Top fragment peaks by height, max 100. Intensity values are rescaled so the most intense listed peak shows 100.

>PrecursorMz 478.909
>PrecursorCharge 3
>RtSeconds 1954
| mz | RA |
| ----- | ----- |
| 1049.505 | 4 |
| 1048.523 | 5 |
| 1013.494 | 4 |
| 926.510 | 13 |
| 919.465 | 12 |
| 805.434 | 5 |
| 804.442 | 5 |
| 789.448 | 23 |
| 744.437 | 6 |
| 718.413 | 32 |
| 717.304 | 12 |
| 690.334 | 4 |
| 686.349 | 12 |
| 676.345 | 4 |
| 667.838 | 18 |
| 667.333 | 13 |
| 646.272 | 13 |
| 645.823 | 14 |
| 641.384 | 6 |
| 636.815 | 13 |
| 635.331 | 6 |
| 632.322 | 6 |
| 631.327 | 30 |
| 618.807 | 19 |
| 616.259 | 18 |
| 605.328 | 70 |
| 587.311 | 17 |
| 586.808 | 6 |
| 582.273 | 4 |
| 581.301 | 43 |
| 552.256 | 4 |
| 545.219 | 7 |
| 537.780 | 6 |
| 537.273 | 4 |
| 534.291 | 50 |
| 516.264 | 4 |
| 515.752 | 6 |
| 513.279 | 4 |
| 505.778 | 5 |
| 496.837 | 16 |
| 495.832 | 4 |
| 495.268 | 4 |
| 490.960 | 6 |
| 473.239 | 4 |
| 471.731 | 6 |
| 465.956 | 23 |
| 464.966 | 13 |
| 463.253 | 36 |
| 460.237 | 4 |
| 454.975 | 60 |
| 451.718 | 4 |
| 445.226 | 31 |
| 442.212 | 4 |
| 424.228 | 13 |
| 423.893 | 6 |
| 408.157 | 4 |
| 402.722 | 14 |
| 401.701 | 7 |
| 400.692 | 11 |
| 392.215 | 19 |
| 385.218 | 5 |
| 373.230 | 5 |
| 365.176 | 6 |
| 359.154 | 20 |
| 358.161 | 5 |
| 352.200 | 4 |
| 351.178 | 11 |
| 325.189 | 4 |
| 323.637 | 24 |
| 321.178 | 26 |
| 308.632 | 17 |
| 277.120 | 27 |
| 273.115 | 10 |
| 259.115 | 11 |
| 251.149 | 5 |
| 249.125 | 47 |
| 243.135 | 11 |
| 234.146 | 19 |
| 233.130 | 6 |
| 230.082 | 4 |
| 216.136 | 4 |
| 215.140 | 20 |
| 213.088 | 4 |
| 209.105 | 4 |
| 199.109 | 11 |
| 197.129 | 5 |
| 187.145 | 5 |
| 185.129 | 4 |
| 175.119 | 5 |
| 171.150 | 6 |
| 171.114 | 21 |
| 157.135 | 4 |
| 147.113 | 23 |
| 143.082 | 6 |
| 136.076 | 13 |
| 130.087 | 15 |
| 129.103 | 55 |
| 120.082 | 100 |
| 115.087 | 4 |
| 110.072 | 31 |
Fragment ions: y1 = 147.113, y2 = 234.146, y3 = 321.178, y4 = 392.215, y5 = 463.253, y6 = 534.291, y7 = 605.328, y8 = 718.413, y9 = 789.448, y10 = 926.510, y11^2 = 537.273, y12^2 = 618.807, y13^2 = 667.333, y13^3 = 445.226, b2 = 199.109, b5 = 646.272, b5^2 = 323.637, b6 = 717.304, b6^2 = 359.154, y1-H2O = 129.103, y1-NH3 = 130.087, y2-H2O = 216.136, y7-H2O = 587.311, y12-CH4SO^2 = 586.808, y13-CH4SO^2 = 635.331, b5-CH4SO = 582.273, b8-H2O^2 = 442.212, a2 = 171.114, PYM(ox) internal = 408.157, PYM(ox)H internal = 545.219, PYM(ox)HA internal = 616.259, immonium H = 110.072, immonium Y = 136.076, y13^2 iso1 = 667.838
Peptide call: TPYM(ox)HALAAAASSK (99%)
Formula: C62H99N17O20S
Calculated mass: 1433.6973 Da
Explained intensity: 48%
Source protein: Guanidinoacetate N-methyltransferase (GAMT, Q14353)
Protein positions: 47-60
Order not shown by the fragments: none

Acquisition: Organism(s): Homo sapiens. Dissociation method: HCD.